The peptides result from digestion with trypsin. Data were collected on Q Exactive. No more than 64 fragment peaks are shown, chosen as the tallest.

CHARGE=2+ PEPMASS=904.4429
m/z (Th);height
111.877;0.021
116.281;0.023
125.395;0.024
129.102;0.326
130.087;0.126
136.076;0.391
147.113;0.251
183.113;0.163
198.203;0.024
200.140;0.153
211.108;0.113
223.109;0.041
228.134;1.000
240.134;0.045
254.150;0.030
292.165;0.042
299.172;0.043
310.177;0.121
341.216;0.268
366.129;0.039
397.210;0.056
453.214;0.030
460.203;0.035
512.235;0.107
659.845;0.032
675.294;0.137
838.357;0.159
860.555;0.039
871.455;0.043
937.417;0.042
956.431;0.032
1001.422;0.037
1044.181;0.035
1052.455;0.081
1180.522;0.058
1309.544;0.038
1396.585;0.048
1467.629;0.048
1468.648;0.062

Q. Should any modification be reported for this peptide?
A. None to report.

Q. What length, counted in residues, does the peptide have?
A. The peptide is 15 residues long.

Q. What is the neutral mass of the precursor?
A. From (m/z − 1.00728) × 2 we get 1806.871 Da.

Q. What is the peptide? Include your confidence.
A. LNLASEKDVYYDSYK, 99%

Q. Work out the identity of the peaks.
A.
| m/z | ion |
|---|---|
| 147.113 | y1 +K |
| 310.177 | y2 +Y |
| 397.210 | y3 +S |
| 512.235 | y4 +D |
| 675.294 | y5 +Y |
| 838.357 | y6 +Y |
| 937.417 | y7 +V |
| 1052.455 | y8 +D |
| 228.134 | b2 +LN |
| 341.216 | b3 +L |
| 871.455 | b8 |
| 129.102 | y1-H2O |
| 130.087 | y1-NH3 |
| 292.165 | y2-H2O |
| 211.108 | b2-NH3 |
| 200.140 | a2 |
| 299.172 | int. NLA |
| 366.129 | int. YDS |
| 460.203 | int. SEKD |
| 136.076 | imm Y |

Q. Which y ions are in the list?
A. y1, y2, y3, y4, y5, y6, y7 and y8.